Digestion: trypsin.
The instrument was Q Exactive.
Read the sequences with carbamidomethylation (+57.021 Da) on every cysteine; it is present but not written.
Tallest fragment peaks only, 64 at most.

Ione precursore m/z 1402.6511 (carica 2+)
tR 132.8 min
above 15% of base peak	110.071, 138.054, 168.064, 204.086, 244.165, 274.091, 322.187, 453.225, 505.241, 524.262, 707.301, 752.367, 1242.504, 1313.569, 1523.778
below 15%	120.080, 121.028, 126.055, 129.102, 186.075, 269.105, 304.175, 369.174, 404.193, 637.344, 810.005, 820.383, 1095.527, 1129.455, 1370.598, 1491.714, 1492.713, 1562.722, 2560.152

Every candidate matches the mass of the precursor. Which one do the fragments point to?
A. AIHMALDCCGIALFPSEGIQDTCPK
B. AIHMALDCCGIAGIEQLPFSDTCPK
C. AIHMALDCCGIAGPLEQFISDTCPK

Candidate C: AIHMALDCCGIAGPLEQFISDTCPK. Ion matches (b and y): 12 for A, 14 for B and 16 for C.

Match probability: 99%
Matched peaks: 244.165: y2 | 404.193: y3 | 505.241: y4 | 707.301: y6 | 820.383: y7 | 1095.527: y9 | 1491.714: y13 | 1562.722: y14 | 322.187: b3 | 453.225: b4 | 524.262: b5 | 637.344: b6 | 752.367: b7 | 1129.455: b10 | 1313.569: b12 | 1370.598: b13 | 129.102: y1-H2O | 304.175: b3-H2O | 269.105: HM internal | 110.071: immonium H | 120.080: immonium F | 1492.713: y13 iso1